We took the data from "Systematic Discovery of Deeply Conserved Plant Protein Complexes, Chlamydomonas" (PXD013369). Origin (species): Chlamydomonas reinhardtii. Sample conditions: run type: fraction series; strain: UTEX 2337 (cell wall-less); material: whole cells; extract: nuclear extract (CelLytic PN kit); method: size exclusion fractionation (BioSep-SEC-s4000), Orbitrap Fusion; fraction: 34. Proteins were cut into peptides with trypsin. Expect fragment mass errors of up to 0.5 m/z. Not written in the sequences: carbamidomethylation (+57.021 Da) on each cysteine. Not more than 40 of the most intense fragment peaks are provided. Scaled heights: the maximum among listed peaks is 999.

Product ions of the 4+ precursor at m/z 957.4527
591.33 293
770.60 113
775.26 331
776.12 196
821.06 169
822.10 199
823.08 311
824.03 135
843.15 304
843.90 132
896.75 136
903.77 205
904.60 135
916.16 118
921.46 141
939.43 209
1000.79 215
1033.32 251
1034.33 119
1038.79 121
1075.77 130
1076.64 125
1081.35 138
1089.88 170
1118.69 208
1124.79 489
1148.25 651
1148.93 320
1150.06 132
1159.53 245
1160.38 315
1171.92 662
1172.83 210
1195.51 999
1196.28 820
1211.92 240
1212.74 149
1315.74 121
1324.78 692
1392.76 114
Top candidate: LEAAAEQNPHASSDSPSSQLYILTPADHAAYAAMAAR as its M+1 isotope
Estimated confidence: speculative
What each peak is:
591.33 293 none
770.60 113 none
775.26 331 none
776.12 196 none
821.06 169 none
822.10 199 y16^2+
823.08 311 none
824.03 135 none
843.15 304 none
843.90 132 none
896.75 136 none
903.77 205 y17^2+
904.60 135 none
916.16 118 none
921.46 141 none
939.43 209 none
1000.79 215 y29^3+
1033.32 251 none
1034.33 119 none
1038.79 121 y30^3+
1075.77 130 none
1076.64 125 none
1081.35 138 y31^3+
1089.88 170 none
1118.69 208 none
1124.79 489 none
1148.25 651 y33^3+
1148.93 320 b22^2+
1150.06 132 none
1159.53 245 y22^2+
1160.38 315 none
1171.92 662 y34^3+
1172.83 210 none
1195.51 999 y35^3+
1196.28 820 none
1211.92 240 none
1212.74 149 none
1315.74 121 y13
1324.78 692 none
1392.76 114 none